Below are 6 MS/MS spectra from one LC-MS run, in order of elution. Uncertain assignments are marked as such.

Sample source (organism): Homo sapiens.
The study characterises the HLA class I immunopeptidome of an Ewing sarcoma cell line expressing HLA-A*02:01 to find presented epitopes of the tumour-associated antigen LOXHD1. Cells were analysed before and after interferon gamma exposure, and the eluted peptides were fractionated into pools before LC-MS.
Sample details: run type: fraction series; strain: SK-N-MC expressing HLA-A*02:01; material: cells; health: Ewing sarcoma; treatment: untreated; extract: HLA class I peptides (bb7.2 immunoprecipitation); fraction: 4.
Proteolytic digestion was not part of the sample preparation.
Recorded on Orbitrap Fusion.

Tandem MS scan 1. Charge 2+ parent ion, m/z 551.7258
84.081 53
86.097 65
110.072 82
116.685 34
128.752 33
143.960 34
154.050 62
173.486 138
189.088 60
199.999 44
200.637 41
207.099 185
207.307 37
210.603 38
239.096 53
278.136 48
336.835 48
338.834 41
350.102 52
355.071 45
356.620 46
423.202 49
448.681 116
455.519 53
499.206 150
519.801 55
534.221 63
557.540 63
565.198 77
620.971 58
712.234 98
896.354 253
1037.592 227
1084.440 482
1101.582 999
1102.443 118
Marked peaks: none made
Ranked matches: no confident match

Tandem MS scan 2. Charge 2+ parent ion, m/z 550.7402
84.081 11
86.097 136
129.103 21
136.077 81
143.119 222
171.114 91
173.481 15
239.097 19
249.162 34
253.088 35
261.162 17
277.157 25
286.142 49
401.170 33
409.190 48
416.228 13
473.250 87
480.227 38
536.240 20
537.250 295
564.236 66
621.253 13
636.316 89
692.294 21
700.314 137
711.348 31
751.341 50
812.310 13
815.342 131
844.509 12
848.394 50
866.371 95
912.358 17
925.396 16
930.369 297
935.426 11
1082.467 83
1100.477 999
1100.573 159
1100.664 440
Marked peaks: parent at 1100.477 | y_8 at 930.369 | y_5 at 537.250 | a_2 at 143.119 | y_6 at 700.314 | imm(L/I) at 86.097 | y_7 at 815.342 | y_8-64 at 866.371 | b_2 at 171.114 | y_6-64 at 636.316 | y_5-64 at 473.250 | imm(Y) at 136.077 | b_5 at 564.236 | b_8 at 848.394 | y_7-64 at 751.341 | b_3 at 286.142 | y_3 at 409.190 | y_4 at 480.227 | y_2 at 253.088 | b_4 at 401.170 | b_7 at 692.294 | a_5 at 536.240 | y_8-18 at 912.358 | b_6 at 621.253 | y_4-64 at 416.228 | b_9 at 935.426
Ranked matches:
1. GLDDYGARSM[+15.9949] (0.99)

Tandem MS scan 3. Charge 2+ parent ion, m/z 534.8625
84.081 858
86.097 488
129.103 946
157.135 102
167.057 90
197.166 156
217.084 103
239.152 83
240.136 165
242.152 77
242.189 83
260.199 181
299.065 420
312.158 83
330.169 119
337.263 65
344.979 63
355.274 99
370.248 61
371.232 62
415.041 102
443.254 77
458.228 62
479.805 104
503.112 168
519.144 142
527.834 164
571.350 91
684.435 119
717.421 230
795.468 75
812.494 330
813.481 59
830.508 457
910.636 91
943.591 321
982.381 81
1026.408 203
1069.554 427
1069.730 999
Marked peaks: none made
Ranked matches: not identified

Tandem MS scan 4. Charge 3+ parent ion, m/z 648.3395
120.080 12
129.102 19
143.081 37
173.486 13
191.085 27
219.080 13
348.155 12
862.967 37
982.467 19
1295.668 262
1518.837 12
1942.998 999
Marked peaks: parent at 1942.998 | y_16^2+ at 862.967 | a_2 at 191.085 | b_2 at 219.080 | imm(F) at 120.080
Ranked matches:
1. SMAEFLKVKGEKSGLMST (0.60)
2. another sequence or form (0.40)

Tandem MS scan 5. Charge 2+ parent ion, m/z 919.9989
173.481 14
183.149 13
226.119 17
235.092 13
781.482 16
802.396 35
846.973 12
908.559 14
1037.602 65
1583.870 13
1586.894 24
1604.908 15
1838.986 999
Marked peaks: parent at 1838.986 | b_10 at 1037.602 | y_8 at 802.396 | b_16-18 at 1586.894 | b_16 at 1604.908 | b_9 at 908.559 | y_2 at 235.092 | y_16-18^2+ at 846.973
Ranked matches:
1. GAQPILSKLEPQIASASE (0.60)
2. another sequence or form (0.40)

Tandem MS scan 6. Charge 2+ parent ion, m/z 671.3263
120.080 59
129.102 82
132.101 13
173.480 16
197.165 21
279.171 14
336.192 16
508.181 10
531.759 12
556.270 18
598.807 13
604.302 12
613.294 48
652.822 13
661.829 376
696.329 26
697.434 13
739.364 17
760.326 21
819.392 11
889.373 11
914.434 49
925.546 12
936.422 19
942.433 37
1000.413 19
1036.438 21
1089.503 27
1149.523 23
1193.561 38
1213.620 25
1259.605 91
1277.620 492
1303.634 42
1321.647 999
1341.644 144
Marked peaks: none made
Ranked matches: unknown